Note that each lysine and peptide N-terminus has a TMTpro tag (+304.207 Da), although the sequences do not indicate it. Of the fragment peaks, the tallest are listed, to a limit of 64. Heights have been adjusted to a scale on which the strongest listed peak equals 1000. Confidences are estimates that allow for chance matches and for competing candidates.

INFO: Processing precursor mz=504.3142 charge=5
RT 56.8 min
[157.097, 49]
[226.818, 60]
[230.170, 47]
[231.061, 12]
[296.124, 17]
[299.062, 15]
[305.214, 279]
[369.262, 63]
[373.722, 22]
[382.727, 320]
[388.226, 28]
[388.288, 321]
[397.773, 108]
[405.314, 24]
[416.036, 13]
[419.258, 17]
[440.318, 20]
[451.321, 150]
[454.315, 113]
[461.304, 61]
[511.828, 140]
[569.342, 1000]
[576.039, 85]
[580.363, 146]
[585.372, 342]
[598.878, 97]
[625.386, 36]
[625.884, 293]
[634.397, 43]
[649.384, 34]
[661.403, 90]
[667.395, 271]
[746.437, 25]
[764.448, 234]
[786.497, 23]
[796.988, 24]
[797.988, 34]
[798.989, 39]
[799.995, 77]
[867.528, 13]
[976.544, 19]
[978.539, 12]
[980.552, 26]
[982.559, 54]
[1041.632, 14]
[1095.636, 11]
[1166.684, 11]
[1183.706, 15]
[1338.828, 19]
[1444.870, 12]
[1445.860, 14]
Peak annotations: y1+ at 451.321; y2+ at 580.363; y3+ at 667.395; y4+ at 764.448; y4++ at 382.727; y5++ at 598.878; y6++ at 634.397; b1++ at 369.262; b2++ at 397.773; b3++ at 454.315; b4++ at 511.828; b5++ at 569.342; b6++ at 625.884; b7++ at 661.403; b8+++ at 585.372; y3-H2O+ at 649.384; y4-H2O+ at 746.437; y4-H2O++ at 373.722; y6-H2O++ at 625.386; int. DD at 231.061; cleaved tag at 305.214
Candidate: KGLDDLAKPSEK
Est. probability: 0.99
Other contenders: n/a
PTMs: only the fixed ones
Theoretical neutral mass: 2516.5320 Da
Precursor error: +1.0 ppm
Explained intensity: 76%
Measured neutral mass: 2516.535 Da

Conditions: Digestion: trypsin. The peptides were measured on Orbitrap Fusion Lumos.